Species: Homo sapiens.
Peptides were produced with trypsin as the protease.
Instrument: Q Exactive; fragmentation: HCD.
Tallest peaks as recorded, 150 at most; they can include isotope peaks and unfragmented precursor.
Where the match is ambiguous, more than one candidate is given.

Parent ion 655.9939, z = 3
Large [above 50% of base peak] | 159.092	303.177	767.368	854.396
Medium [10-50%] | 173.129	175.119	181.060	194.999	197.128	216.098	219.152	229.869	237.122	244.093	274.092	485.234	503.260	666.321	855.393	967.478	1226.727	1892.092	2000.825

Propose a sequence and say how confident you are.
LQNEIWSQISTYAEQR (99%)

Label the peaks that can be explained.
159.092,Imm-W
175.119,y1
216.098,int. SQ
244.093,int. NE
303.177,y2
485.234,b4
503.260,y4
666.321,y5
767.368,y6
854.396,y7
855.393,y7 iso1
967.478,y8

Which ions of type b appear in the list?
b4.